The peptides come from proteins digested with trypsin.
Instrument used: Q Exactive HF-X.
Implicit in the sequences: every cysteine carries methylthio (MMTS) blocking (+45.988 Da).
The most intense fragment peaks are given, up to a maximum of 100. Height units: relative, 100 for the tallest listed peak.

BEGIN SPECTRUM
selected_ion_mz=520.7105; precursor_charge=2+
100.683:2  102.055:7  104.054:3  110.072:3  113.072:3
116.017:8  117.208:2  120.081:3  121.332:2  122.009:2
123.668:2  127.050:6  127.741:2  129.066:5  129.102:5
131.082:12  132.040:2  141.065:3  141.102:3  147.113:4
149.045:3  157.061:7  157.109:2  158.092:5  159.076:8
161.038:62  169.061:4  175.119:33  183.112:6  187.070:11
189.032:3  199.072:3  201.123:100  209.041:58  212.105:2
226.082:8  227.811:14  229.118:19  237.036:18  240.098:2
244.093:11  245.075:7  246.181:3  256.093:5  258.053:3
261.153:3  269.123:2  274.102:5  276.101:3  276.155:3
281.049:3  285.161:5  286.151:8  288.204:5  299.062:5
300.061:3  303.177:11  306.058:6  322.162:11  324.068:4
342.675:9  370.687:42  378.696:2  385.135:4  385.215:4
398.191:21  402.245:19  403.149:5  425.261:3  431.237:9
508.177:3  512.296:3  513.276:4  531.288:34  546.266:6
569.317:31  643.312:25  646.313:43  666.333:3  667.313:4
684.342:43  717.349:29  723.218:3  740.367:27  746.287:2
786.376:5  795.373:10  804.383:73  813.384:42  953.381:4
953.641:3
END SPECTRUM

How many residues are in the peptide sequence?
Length: 9 residues.

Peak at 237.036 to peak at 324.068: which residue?
Taking the difference yields 87.032, in agreement with serine (S), residue mass 87.032.

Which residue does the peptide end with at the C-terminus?
Residue: arginine (R).

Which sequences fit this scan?
SCSADEVQR - 99%

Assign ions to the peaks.
102.055 (E immonium); 157.109 (y1-H2O); 158.092 (y1-NH3); 175.119 (y1); 209.041 (a2); 237.036 (b2); 256.093 (internal SAD-H2O); 274.102 (internal SAD); 286.151 (y2-NH3); 303.177 (y2); 306.058 (b3-H2O); 324.068 (b3); 385.215 (y3-NH3); 402.245 (y3); 513.276 (y4-H2O); 531.288 (y4); 646.313 (y5); 717.349 (y6); 786.376 (y7-H2O); 804.383 (y7); 953.381 (y8)